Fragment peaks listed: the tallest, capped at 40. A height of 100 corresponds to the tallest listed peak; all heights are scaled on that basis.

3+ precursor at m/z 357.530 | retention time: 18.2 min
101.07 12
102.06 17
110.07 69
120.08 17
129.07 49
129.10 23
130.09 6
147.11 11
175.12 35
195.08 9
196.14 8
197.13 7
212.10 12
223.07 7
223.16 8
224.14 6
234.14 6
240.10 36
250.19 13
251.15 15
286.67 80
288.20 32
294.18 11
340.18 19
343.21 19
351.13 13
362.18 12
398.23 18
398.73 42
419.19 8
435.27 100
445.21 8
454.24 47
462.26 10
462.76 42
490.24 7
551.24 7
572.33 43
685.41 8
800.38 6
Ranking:
1. EQQLHFIR 0.99
Share of listed intensity explained: 64%
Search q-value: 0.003
Protein: Choline/ethanolamine kinase (Chkb, O55229)
Protein's organism: Mus musculus
Neutral mass: 1069.568 Da
Order not shown by the fragments: E1-Q3
Peaks accounted for:
101.07 12 Q immonium
102.06 17 a1
110.07 69 H immonium
120.08 17 F immonium
129.07 49 n/a
129.10 23 n/a
130.09 6 n/a
147.11 11 n/a
175.12 35 y1
195.08 9 n/a
196.14 8 n/a
197.13 7 n/a
212.10 12 n/a
223.07 7 n/a
223.16 8 LH-CO internal
224.14 6 n/a
234.14 6 n/a
240.10 36 b2-H2O
250.19 13 n/a
251.15 15 LH internal
286.67 80 y4^2
288.20 32 y2
294.18 11 n/a
340.18 19 n/a
343.21 19 y5^2
351.13 13 n/a
362.18 12 n/a
398.23 18 n/a
398.73 42 y6-NH3^2
419.19 8 n/a
435.27 100 y3
445.21 8 n/a
454.24 47 n/a
462.26 10 n/a
462.76 42 y7-NH3^2
490.24 7 n/a
551.24 7 n/a
572.33 43 y4
685.41 8 y5
800.38 6 n/a

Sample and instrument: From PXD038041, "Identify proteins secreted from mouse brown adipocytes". Sample: Mus musculus. The protease here was trypsin. Spectra from Q Exactive.